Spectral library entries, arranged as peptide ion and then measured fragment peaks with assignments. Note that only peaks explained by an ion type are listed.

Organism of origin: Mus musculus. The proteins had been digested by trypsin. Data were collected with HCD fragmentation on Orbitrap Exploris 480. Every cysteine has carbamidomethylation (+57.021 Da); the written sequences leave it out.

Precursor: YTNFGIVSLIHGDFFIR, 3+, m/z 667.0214
[110.0716] 293 = Imm-H
[120.0808] 765 = Imm-F
[136.0757] 999 = Imm-Y
[175.1190] 298 = y1
[233.1645] 579 = internal FI-CO
[237.1232] 988 = a2
[261.1601] 334 = internal FI
[265.1179] 357 = b2
[288.2033] 320 = y2
[643.3265] 148 = b12-NH3 2+
[737.4116] 245 = y13 2+
[754.3948] 161 = y6
[891.4466] 314 = y7
[1004.5262] 140 = y8
[1204.6495] 189 = y10
Assignment confidence: 99%

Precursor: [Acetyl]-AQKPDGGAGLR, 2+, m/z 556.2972
[114.0550] 90 = b1
[175.1189] 34 = y1
[214.1188] 25 = a2
[242.1136] 102 = b2
[257.1611] 29 = internal QK
[270.1919] 13 = y2-H2O
[371.6964] 25 = y8 2+
[435.7439] 66 = y9 2+
[490.7684] 19 = y10-H2O 2+
[491.2613] 36 = y10-NH3 2+
[530.3047] 135 = y6
[547.7846] 49 = prec-NH3 2+
[582.2889] 12 = b5
[645.3325] 43 = y7
[724.3771] 16 = y8-H2O
[725.3638] 18 = y8-NH3
[742.3845] 999 = y8
[870.4796] 81 = y9
Assignment confidence: 99%

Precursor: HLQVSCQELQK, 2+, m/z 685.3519
[110.0713] 688 = Imm-H
[129.1020] 169 = y1-H2O
[130.0864] 81 = y1-NH3
[147.1129] 242 = y1
[223.1553] 675 = a2
[242.1500] 104 = internal LQ
[251.1505] 999 = b2
[257.1610] 100 = y2-H2O
[258.1451] 147 = y2-NH3
[275.1723] 138 = y2
[361.1991] 228 = b3-H2O
[379.2082] 138 = b3
[388.2552] 98 = y3
[478.2780] 161 = b4
[491.7242] 82 = b8 2+
[676.3395] 222 = prec-H2O 2+
[676.8340] 262 = prec-NH3 2+
[853.3972] 121 = b7
[892.4178] 360 = y7
[982.4427] 311 = b8
[991.4846] 351 = y8
[1095.5262] 217 = b9
[1101.5408] 81 = y9-H2O
[1102.5227] 292 = y9-NH3
[1119.5470] 766 = y9
[1223.5876] 117 = b10
[1232.6321] 290 = y10
Assignment confidence: 99%

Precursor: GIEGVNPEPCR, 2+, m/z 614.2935
[143.1179] 522 = a2
[171.1129] 307 = b2
[175.1191] 126 = y1
[300.1567] 99 = b3
[432.2031] 274 = y3
[658.2978] 999 = y5
[772.3415] 732 = y6
[871.4061] 152 = y7
[928.4304] 370 = y8
[1057.4738] 219 = y9
Assignment confidence: 99%

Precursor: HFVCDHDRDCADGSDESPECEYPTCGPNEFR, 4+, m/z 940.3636
[133.0429] 97 = Imm-C(cam)
[136.0757] 350 = Imm-Y
[199.1078] 63 = internal PT
[227.1026] 72 = internal PE
[285.1348] 71 = b2
[290.0801] 84 = internal EC
[322.1885] 73 = y2
[387.1340] 55 = internal PEC
[516.1761] 97 = internal PECE
[539.2427] 413 = y9 2+
[620.7751] 128 = y10 2+
[659.2570] 65 = b5
[662.3303] 72 = y5
[719.3473] 175 = y6
[743.9474] 76 = b19 3+
[764.7872] 76 = b12 2+
[879.3737] 164 = y7
[894.3313] 130 = b15 2+
[958.8492] 154 = b16 2+
[980.4235] 120 = y8
[993.3612] 240 = b17-H2O 2+
[1002.3671] 471 = b17 2+
[1059.4669] 72 = y9-H2O
[1060.4568] 69 = y9-NH3
[1077.4785] 999 = y9
[1115.4225] 242 = b19 2+
[1195.4331] 65 = b20 2+
[1240.5410] 111 = y10
[1250.9440] 54 = b21-H2O 2+
[1259.9539] 313 = b21 2+
[1341.4882] 141 = b22 2+
Assignment confidence: 99%